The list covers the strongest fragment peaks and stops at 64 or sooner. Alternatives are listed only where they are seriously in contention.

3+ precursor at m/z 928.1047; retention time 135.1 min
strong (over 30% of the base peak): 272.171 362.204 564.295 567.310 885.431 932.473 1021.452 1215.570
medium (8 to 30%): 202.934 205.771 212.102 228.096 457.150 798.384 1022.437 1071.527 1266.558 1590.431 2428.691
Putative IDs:
1. REDDFLSSAVSSLC(cam)SGWSSFTTGASK: 0.90
Modified residues: carbamidomethylation on C14
Elemental formula: C118H180N32O44S
Theoretical neutral mass: 2781.2552 Da
Precursor error: +13.3 ppm
Share of listed intensity explained: 42%
Backbone bonds with an ion: 7 of 25
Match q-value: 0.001
Measured neutral mass: 2781.292 Da
Residues whose order the peaks leave open: R1-A9, V10-C14, S15-G16, S19-F20, G23-K26
Fragment assignments: 362.204 = y4+, 564.295 = y6+, 798.384 = y8+, 885.431 = y9+, 1021.452 = b9+, 1071.527 = y10+, 1215.570 = y12+, 1266.558 = b24-NH3++

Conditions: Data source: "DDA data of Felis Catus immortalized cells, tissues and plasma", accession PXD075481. Organism of origin: Felis catus. Sample conditions: material: brain tissue; health: healthy. Protein cleavage by trypsin. Fragmentation by HCD; spectra measured on Q Exactive HF.